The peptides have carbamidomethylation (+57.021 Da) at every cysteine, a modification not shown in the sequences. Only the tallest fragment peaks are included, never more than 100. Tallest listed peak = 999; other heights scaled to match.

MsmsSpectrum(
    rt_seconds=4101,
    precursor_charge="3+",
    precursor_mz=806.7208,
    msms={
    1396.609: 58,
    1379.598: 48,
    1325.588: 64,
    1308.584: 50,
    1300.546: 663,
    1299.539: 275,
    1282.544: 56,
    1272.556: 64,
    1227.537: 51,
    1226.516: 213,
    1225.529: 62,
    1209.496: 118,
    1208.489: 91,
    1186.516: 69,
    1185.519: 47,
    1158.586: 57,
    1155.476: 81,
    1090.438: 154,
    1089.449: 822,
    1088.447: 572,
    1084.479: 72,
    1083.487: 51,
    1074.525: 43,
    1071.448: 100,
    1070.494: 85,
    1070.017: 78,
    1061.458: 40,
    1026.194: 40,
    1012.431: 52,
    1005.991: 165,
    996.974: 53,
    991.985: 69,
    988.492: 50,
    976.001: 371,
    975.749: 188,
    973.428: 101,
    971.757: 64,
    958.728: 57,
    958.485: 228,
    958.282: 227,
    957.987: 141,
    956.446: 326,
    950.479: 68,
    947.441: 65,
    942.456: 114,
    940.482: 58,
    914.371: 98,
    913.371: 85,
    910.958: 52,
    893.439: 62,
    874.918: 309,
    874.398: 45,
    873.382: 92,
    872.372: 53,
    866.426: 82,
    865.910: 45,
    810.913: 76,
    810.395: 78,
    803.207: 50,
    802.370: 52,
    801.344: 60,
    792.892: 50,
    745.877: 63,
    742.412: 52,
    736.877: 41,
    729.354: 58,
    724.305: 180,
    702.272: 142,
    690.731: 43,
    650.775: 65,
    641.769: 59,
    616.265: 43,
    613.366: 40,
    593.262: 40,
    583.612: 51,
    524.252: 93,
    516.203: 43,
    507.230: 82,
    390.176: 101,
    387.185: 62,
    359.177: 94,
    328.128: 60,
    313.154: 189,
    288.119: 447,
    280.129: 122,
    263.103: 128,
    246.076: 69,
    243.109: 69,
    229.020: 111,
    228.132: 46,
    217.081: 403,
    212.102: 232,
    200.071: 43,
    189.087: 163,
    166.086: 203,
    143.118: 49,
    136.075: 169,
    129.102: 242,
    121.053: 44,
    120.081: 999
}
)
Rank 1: KLGKADETKDEQFEEYVQNF, probability 0.90
Modifications: none; Formula: C107H160N26O38; Calculated mass: 2417.1387 Da; Bond coverage: 9 of 19; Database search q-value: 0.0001; Order taken from the database: K1-D6, T8-F13
Annotated peaks: F immonium (120.08), b16(2+) (956.45), b15(2+) (874.92), y1 (166.09), Y immonium (136.08), b17(2+) (1005.99), y2-NH3 (263.10), y2 (280.13), y3-H2O (390.18), b14(2+) (810.40), b18(2+) (1070.02), y9-NH3 (1186.52), b16-H2O(2+) (947.44), b13(2+) (745.88), b17-H2O(2+) (996.97), b7 (742.41), y9-H2O (1185.52), b15-H2O(2+) (865.91), b13-H2O(2+) (736.88), b6 (613.37)

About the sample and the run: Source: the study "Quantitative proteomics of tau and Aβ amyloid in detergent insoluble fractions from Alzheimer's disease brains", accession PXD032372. Material from Homo sapiens was analysed. Recorded for this sample: material: frontal cortex; clinical group: Alzheimer's disease. Peptides were generated by digestion with Lys-N. Setup: Orbitrap Eclipse, HCD.